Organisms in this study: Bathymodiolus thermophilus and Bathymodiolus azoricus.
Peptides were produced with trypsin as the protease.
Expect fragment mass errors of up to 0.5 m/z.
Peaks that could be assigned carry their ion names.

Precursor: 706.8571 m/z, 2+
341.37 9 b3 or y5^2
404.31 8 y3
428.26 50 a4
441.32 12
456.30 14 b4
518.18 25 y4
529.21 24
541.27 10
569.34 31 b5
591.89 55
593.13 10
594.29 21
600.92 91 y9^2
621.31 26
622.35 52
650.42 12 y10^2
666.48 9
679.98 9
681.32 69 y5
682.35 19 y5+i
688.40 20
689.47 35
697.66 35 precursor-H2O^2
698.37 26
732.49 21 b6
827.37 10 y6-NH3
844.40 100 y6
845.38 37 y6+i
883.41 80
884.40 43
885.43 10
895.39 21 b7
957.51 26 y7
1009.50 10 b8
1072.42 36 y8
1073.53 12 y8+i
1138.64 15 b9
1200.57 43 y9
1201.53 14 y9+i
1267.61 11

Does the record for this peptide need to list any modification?
Modifications to report: none.

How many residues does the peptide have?
Its length is 11 residues.

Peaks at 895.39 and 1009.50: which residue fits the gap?
That is a gap of 114.11, so it matches asparagine (N) (residue mass 114.04).

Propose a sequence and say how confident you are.
IVQDLYYNEQK
Reliability: almost certain, 99%

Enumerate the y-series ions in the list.
y3, y4, y5, y6, y7, y8, y9 and y10.

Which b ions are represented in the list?
b4, b5, b6, b7, b8 and b9.

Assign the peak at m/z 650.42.
The peak at m/z 650.42 is assigned to y10^2, which represents the last 10 residues (VQDLYYNEQK), charge 2+.

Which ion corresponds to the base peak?
m/z: 844.40 | Ion: y6 | Description: the last 6 residues (YYNEQK), charge 1+